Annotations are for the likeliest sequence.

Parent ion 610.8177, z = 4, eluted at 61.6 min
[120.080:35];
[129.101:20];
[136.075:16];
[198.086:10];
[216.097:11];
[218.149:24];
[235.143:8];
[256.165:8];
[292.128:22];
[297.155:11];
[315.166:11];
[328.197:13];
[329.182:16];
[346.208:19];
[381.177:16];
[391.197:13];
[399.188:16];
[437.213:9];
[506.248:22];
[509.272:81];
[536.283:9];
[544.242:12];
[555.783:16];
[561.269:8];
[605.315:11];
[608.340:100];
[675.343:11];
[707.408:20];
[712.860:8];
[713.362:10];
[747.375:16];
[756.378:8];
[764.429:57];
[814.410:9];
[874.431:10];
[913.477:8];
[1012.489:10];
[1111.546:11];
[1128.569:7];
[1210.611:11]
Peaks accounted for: 218.149: y2 +AK; 346.208: y3 +Q; 509.272: y4 +Y; 608.340: y5 +V; 707.408: y6 +V; 764.429: y7 +G; 216.097: b2 +QS; 315.166: b3 +V; 1128.569: b10; 129.101: y1-H2O; 328.197: y3-H2O; 329.182: y3-NH3; 198.086: b2-H2O; 297.155: b3-H2O; 399.188: b4-NH3; 561.269: b5-H2O; 874.431: b8-H2O; 506.248: b9-H2O^2; 1111.546: b10-NH3; 555.783: b10-H2O^2; 1210.611: b11-NH3; 605.315: b11-H2O^2; 712.860: b14-H2O^2; 756.378: b15-H2O^2; 256.165: int VVG; 292.128: int YQ; 391.197: int VYQ; 437.213: int AEHV; 120.080: immonium F; 136.075: immonium Y; 713.362: b14-H2O^2 iso1
Peptide: QSVTYIAEHVVGTGSFGVVYQAK [highly likely, 90%]
Formula: C111H170N28O34 | Precursor error: -0.7 ppm | Bond coverage: 9 of 22 | From protein: non-specific serine/threonine protein kinase (Os03g0841800, Q0DLX0) | Position in protein: 82-104 | Order not fixed by the main ion series: Q1-S2, T4-V10, V11-F16, A22-K23

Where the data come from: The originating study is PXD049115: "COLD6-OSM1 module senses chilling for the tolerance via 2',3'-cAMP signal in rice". Biological source: Oryza sativa. Experimental condition: material: seedling; genotype: COLD6ind-GFP transgenic; treatment: chilling 4 °C; time: 1 h chilling, three-leaf stage; extract: anti-GFP co-immunoprecipitation. Digested with trypsin. Acquired on Orbitrap Fusion Lumos with HCD.